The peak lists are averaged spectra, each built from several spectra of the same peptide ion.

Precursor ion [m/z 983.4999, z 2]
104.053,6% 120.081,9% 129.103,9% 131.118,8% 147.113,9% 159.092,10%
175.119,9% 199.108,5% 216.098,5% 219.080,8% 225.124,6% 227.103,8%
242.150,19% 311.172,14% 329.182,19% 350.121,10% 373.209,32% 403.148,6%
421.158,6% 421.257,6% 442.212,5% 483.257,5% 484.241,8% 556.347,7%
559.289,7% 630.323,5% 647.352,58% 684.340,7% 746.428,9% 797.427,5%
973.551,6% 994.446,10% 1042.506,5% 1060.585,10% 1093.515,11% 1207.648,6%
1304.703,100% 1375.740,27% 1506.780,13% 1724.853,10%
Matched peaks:
ion	m/z
y(1)	175.119
y(3)	421.257
y(5)	647.352
y(6)	746.428
y(8)	973.551
y(9)	1060.585
y(10)	1207.648
y(11)	1304.703
y(12)	1375.740
y(13)	1506.780
y(15)	1724.853
b(2)	242.150
b(3)	329.182
y(5)-17	630.323
b(2)-17	225.124
b(3)-18	311.172
b(4)-18	442.212
int PE-28	199.108
int QS	216.098
int SM	219.080
int PE	227.103
int SMM	350.121
int SMMA	421.158
int PFSNL	559.289
imm(M)	104.053
imm(F)	120.081
Candidates:
1. LQSMMAPFSNLVPEVFR [99%]
PTMs: none | Elemental formula: C89H140N22O24S2 | Bond coverage: 12 of 16

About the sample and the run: The origin of the sample is Escherichia coli. Fragmentation = HCD.